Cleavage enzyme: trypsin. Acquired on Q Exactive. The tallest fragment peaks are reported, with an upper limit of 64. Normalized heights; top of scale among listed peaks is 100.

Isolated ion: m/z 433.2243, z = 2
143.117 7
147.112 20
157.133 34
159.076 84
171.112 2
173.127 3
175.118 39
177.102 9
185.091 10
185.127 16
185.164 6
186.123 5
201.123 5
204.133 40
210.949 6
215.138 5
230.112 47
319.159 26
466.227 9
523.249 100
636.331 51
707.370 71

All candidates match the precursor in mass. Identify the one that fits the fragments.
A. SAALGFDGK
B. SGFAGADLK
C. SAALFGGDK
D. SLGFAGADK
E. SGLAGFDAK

A fits best. Matches (b and y ions) = 9 for A, 1 for B, 7 for C, 2 for D and 1 for E.

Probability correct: 99%
Assignments: 523.249 = y(5); 159.076 = b(2); 707.370 = y(7); 636.331 = y(6); 230.112 = b(3); 204.133 = y(2); 157.133 = int(AL-CO); 319.159 = y(3); 147.112 = y(1); 185.127 = int(AL); 466.227 = y(4); 143.117 = int(LG-CO); 186.123 = y(2)-H2O; 171.112 = int(LG)